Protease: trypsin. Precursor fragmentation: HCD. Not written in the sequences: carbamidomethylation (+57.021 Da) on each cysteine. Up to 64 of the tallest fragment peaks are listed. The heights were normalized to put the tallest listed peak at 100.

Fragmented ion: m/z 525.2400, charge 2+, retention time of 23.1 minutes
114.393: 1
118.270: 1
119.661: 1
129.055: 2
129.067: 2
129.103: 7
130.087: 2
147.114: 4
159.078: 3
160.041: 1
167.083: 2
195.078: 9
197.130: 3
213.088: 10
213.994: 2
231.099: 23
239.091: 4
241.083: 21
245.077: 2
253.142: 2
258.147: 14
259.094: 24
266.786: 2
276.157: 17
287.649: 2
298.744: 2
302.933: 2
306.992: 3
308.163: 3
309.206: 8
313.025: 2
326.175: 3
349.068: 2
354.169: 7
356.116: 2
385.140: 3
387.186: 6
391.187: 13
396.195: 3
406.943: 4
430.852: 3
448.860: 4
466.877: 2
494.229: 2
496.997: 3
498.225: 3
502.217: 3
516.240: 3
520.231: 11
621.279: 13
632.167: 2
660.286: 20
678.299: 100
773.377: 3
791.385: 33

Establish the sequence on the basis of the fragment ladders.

The precursor, m/z 525.2400 with charge state 2+, has neutral mass 1048.465 Da.

Starting from water plus a proton (19.018), the y series reads from the C-terminus:
y1 147.114: +128.096 = K
y2 276.157: +129.043 = E
y3 391.187: +115.030 = D
y4 520.231: +129.044 = E
y5 621.279: +101.048 = T
y6 678.299: +57.020 = G
y7 791.385: +113.086 = L/I
Delta mass, final y ion to intact peptide (MH+): 258.09 = a gap consistent with E + E

Combined: (258.09 Da)LGTEDEK. These steps give only the mass of each gap. Each L may be isoleucine.

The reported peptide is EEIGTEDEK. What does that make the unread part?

EE accounts for the 258.09 gap (calc. 258.085).
The whole peptide comes to 1048.456 Da, against 1048.465 measured.

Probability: 0.99
Fragment assignments: 678.299 = y6, 791.385 = y7, 259.094 = b2, 231.099 = a2, 241.083 = b2-H2O, 660.286 = y6-H2O, 276.157 = y2, 258.147 = y2-H2O, 621.279 = y5, 391.187 = y3, 520.231 = y4, 129.103 = y1-H2O, 354.169 = b3-H2O, 387.186 = y7-H2O^2+, 147.114 = y1, 773.377 = y7-H2O, 502.217 = y4-H2O, 396.195 = y7^2+, 516.240 = precursor-H2O^2+, 159.078 = int GT, 245.077 = int ED, 130.087 = y1-NH3